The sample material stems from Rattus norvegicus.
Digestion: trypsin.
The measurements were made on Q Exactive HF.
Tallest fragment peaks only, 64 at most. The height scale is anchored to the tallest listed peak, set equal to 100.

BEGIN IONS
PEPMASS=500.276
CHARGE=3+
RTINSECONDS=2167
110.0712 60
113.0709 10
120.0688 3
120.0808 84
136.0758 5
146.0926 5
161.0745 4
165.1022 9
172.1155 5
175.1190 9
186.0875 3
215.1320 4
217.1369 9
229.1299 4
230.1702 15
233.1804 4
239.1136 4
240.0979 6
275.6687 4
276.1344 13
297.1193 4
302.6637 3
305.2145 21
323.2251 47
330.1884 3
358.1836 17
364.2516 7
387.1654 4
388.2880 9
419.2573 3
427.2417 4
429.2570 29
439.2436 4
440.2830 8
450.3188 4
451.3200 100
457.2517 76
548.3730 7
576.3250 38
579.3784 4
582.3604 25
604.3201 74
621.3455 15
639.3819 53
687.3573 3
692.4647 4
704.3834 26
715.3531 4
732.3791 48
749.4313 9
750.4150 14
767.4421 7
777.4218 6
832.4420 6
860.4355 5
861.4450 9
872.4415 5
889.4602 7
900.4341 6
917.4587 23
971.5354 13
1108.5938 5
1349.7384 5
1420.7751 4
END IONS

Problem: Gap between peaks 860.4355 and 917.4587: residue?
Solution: The distance between the peaks is 57.0232, which fits the residue mass of glycine (G), 57.0215.

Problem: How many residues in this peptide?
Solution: Number of residues: 10.

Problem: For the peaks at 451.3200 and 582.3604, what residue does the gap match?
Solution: The gap equals 131.0404 and corresponds to methionine (M), which has a residue mass of 131.0405.

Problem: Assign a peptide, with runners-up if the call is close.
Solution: {"RNSVFQQGMK(tmtpro)": 0.99}

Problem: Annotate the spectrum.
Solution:
120.08  imm. F
186.09  int QG
229.13  b4++
276.13  int FQ
302.66  b5++
305.21  intact tag
330.19  a3
358.18  b3
429.26  a4
439.24  b4-H2O
451.32  y1
457.25  b4
576.33  a5
582.36  y2
604.32  b5
639.38  y3
704.38  a6
715.35  b6-NH3
732.38  b6
749.43  y4-H2O
750.42  y4-NH3
767.44  y4
832.44  a7
860.44  b7
889.46  a8
900.43  b8-NH3
917.46  b8

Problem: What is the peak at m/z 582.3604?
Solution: What appears at m/z 582.3604 is y2, namely the last 2 residues (MK), charge 1+.